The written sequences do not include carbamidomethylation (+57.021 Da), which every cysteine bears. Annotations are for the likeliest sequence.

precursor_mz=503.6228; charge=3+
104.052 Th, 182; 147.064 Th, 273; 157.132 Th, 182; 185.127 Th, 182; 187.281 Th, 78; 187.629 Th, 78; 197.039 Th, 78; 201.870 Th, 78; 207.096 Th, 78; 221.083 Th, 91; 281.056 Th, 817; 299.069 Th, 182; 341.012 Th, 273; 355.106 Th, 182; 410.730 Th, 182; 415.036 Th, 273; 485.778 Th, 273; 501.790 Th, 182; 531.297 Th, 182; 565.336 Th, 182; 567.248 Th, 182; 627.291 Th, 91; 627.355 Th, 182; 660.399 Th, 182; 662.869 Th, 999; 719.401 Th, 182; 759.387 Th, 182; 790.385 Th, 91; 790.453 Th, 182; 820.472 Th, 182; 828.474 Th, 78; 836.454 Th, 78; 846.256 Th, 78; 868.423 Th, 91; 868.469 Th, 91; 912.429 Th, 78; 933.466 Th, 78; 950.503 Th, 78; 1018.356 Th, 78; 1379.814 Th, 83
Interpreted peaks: 660.399 (y6) | 627.355 (y11++) | 662.869 (y12++ +A) | 719.401 (y13++ +L) | 185.127 (b2 +AL) | 950.503 (b9) | 933.466 (b9-NH3) | 157.132 (a2)
Best hit: ALATIHQNTIASIR
Conf.: good
Other contenders: none in contention
Modifications: none; Chemical formula: C65H113N21O20; Calculated mass: 1507.8471 Da; Matched intensity: 28%; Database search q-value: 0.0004; Order not shown by the fragments: T4-N8, I10-R14

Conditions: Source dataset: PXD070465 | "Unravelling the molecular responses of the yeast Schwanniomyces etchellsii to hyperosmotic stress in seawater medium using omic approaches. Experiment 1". Sample details: organism: Schwanniomyces etchellsii; strain: CECT 11406; material: yeast cells. Digestion of the proteins employed trypsin. Instrument = TripleTOF 6600+.